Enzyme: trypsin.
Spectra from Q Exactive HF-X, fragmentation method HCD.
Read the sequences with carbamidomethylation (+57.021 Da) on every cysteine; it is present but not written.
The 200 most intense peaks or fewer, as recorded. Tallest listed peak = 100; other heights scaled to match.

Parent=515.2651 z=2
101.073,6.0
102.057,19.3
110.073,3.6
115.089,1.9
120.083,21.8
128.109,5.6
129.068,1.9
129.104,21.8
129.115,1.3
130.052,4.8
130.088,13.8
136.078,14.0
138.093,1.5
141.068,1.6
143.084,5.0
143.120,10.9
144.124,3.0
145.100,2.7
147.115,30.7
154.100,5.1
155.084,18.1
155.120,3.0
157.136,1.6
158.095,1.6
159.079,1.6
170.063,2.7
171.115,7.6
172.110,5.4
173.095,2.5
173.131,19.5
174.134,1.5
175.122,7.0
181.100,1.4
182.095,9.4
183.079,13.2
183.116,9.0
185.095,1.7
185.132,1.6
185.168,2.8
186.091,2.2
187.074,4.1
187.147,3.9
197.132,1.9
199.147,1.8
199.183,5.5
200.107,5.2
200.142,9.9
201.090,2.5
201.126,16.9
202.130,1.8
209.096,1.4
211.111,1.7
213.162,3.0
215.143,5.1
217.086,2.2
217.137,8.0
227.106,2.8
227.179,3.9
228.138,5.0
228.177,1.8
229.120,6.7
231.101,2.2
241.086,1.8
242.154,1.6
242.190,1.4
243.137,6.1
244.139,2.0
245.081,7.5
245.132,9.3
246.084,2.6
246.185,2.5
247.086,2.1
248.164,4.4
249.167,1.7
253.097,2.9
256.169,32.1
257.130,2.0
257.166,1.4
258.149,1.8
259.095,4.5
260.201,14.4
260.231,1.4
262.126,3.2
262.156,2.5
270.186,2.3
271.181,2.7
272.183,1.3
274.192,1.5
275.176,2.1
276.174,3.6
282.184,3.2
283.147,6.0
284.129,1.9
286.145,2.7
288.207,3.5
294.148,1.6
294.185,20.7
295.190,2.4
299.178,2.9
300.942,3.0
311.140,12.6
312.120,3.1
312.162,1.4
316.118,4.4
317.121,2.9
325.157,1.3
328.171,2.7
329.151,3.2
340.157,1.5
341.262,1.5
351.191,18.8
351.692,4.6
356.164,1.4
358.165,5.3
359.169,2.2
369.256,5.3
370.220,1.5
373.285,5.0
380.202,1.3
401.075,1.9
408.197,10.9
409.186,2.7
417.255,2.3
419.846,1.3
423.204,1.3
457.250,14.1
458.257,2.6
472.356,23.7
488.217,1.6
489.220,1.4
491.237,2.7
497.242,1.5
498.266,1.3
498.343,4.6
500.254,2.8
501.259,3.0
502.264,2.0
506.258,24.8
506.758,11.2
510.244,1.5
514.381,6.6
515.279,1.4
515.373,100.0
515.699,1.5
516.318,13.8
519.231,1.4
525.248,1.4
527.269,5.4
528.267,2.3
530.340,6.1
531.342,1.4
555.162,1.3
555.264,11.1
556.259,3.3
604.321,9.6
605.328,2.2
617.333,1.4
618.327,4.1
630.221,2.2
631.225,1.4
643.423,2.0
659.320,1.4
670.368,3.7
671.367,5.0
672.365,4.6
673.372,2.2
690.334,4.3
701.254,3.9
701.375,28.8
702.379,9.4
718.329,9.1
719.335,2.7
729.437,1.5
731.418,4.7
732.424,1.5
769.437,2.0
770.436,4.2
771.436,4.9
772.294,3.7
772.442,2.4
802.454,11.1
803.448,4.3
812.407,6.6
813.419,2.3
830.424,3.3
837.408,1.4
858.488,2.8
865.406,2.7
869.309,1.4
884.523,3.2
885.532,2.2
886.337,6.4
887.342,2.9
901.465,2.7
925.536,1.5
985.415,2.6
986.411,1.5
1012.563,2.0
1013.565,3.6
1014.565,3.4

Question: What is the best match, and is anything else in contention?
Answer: QAEPFYFK, probability 99%

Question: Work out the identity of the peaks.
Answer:
- 147.115: y1
- 701.375: y5
- 506.258: prec-H2O(2+)
- 120.083: immonium F
- 129.104: y1-H2O
- 294.185: y2
- 102.057: immonium E
- 351.191: y5(2+)
- 457.250: y3
- 136.078: immonium Y
- 130.088: y1-NH3
- 183.079: b2-NH3
- 311.140: b3-H2O
- 506.758: prec-H2O(2+) 13C
- 555.264: b5-H2O
- 408.197: b4-H2O
- 604.321: y4
- 182.095: b2-H2O
- 702.379: y5 13C
- 718.329: b6-H2O
- 812.407: y6-H2O
- 101.073: a1
- 172.110: a2
- 200.107: b2
- 351.692: y5(2+) 13C
- 276.174: y2-H2O
- 830.424: y6
- 329.151: b3
- 312.120: b3-NH3
- 865.406: b7-H2O
- 719.335: b6-H2O 13C
- 901.465: y7
- 458.257: y3 13C
- 295.190: y2 13C
- 605.328: y4 13C
- 294.148: y4-NH3(2+)

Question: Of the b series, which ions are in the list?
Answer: b2 and b3.

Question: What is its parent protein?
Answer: Carboxylesterase (CNY62_07980, A0A1D2LWU7, Brochothrix thermosphacta), residues 5 to 12; the same sequence is also encoded elsewhere (other genes: 1).

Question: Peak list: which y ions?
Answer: y1, y2, y3, y4, y5, y6 and y7.

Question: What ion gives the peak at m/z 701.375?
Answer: The signal at m/z 701.375 is annotated y5: the last 5 residues (PFYFK), charge 1+.